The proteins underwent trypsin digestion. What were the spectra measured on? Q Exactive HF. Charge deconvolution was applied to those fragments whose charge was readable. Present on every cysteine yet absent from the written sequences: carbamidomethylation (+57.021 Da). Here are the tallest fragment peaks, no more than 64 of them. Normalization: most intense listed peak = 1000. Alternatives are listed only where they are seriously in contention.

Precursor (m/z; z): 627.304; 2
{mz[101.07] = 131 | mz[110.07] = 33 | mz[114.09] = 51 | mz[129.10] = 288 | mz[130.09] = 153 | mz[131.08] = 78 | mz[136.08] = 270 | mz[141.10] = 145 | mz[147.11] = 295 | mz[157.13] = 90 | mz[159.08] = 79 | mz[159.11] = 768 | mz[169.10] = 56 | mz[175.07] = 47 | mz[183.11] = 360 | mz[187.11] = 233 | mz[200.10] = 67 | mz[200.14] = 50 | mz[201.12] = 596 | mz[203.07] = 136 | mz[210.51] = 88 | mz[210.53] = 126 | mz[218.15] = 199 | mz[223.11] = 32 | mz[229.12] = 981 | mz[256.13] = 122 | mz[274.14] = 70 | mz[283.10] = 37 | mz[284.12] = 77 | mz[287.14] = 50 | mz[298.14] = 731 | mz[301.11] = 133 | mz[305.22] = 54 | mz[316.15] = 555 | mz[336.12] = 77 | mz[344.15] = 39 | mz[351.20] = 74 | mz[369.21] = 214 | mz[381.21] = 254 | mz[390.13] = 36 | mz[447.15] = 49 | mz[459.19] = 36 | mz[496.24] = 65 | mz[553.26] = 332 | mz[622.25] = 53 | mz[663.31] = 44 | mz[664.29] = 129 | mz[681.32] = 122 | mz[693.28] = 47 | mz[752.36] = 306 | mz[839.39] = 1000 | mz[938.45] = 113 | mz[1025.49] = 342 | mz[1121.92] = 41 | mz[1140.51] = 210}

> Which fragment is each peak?
y1+ = 147.11, y2+ = 218.15, y3+ = 381.21, y4+ = 496.24, y5+ = 553.26, y6+ = 681.32, y7+ = 752.36, y8+ = 839.39, y9+ = 938.45, y10+ = 1025.49, y11+ = 1140.51, b2+ = 229.12, b3+ = 316.15, y1-H2O+ = 129.10, y1-NH3+ = 130.09, y2-H2O+ = 200.14, y6-H2O+ = 663.31, y6-NH3+ = 664.29, b3-H2O+ = 298.14, a2+ = 201.12, SA-CO internal = 131.08, SA internal = 159.08, SV-CO internal = 159.11, SV-H2O internal = 169.10, DS-CO internal = 175.07, SV internal = 187.11, AQ internal = 200.10, DS internal = 203.07, SVS-H2O internal = 256.13, SVS internal = 274.14, SAQ internal = 287.14, QGD internal = 301.11, GDY internal = 336.12, Q immonium = 101.07, Y immonium = 136.08

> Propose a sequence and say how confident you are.
1. LDSVSAQGDYAK, 99%

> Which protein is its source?
TolC family protein (E6A55_22080, A0AAE5ZHH4), residues 427 to 438; the same sequence is also encoded elsewhere (other genes: 1).

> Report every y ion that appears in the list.
y1, y2, y3, y4, y5, y6, y7, y8, y9, y10 and y11.

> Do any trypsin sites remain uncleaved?
None were missed.

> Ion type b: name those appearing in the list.
b2 and b3.